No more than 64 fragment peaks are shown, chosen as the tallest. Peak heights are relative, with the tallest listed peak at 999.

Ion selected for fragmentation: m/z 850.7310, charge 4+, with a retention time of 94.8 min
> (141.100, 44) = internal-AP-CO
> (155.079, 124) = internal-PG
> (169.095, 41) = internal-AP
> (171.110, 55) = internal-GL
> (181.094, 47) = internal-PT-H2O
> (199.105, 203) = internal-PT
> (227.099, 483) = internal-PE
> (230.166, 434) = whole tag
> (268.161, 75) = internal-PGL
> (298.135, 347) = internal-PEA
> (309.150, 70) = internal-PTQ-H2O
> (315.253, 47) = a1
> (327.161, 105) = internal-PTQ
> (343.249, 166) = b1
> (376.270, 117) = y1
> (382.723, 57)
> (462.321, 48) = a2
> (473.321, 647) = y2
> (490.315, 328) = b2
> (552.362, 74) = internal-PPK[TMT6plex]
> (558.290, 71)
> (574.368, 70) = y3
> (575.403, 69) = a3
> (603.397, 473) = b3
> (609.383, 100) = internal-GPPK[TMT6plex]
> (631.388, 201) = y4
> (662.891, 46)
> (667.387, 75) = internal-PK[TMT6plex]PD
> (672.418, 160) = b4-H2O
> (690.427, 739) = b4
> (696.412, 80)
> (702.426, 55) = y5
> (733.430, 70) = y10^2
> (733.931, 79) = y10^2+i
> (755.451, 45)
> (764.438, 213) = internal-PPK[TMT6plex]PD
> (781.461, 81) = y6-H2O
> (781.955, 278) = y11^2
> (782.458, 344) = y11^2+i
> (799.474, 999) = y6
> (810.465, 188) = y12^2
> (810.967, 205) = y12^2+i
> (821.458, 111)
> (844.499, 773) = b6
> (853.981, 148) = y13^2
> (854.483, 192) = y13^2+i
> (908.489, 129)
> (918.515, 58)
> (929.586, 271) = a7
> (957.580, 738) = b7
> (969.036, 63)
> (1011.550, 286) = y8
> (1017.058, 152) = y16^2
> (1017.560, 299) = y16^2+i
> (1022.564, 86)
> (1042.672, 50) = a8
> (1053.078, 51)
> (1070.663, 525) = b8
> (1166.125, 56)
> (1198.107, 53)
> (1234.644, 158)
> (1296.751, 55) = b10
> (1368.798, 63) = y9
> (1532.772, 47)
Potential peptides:
1. [TMT6plex]-LFISPGLLPEAPTQSGPPK[TMT6plex]PDPAGTPK[TMT6plex], 99%
Chemical formula: C149[13C]12H258N33[15N]3O43
Calculated mass: 3398.9422 Da
Precursor error: -13.9 ppm
Intensity explained: 91%
Cleavages seen: 21 of 26
Observed mass: 3398.895 Da
Order not shown by the fragments: P5-G6, P9-E10, P12-Q14, P20-D21

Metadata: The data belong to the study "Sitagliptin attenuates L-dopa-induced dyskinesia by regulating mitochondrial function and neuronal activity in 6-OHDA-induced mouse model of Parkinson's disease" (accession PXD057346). Origin (species): Mus musculus. Sample details: run type: fraction series; material: striatum; mixed conditions: vehicle + L-dopa and sitagliptin + L-dopa; fraction: fraction 01. The digestion used trypsin. Mass spectrometer: Orbitrap Exploris 240. Fragmentation method: HCD.